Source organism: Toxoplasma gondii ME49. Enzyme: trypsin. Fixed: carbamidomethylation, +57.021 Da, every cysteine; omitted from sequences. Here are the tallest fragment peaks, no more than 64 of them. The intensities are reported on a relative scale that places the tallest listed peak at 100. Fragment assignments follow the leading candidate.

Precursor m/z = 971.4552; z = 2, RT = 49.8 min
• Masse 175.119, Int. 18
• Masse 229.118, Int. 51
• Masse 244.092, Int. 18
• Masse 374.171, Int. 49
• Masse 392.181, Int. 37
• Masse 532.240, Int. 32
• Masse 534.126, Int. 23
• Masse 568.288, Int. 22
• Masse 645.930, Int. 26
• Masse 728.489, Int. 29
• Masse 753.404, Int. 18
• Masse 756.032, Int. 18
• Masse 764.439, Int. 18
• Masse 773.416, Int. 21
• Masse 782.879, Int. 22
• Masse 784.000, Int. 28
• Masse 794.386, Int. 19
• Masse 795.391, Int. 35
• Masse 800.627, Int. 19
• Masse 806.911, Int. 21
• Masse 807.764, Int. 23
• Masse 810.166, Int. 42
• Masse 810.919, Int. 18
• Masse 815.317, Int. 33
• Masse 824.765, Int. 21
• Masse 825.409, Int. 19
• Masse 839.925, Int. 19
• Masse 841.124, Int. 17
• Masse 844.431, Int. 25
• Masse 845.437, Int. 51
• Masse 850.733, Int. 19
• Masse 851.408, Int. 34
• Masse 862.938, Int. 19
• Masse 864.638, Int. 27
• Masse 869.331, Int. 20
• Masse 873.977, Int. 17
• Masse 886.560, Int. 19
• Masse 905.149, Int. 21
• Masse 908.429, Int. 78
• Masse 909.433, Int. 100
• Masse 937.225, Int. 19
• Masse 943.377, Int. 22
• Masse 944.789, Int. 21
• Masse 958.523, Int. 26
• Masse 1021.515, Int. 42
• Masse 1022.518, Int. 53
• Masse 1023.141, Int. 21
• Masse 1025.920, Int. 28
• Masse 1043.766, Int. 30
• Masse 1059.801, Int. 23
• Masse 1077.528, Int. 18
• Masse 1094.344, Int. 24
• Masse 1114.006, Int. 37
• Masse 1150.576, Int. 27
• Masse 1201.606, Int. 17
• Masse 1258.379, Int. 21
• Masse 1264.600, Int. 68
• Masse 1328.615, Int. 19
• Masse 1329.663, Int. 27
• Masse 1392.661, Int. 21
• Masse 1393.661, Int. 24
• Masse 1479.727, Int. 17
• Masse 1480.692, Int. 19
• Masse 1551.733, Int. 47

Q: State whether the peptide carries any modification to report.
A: Yes. On the peptide: oxidation on M15.

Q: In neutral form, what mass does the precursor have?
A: 1940.896 Da. Working: subtract the proton mass 1.00728 from the m/z, then multiply by 2.

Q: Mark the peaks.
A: y1 (175.119) | y4 (568.288) | y6 (794.386) | y7 (851.408) | y8 (908.429) | y9 (1021.515) | y11 (1264.600) | y12 (1392.661) | b2 (229.118) | b3 (392.181) | y8-CH4SO (844.431) | b3-H2O (374.171) | b5-H2O (532.240) | y9 M+1 (1022.518) | y12 M+1 (1393.661)

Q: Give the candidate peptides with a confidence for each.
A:
* EVYASQDQLGGPEVM[+15.9949]FR, probability 0.99

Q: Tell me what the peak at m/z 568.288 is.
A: m/z 568.288: y4, the last 4 residues (VMFR), charge 1+.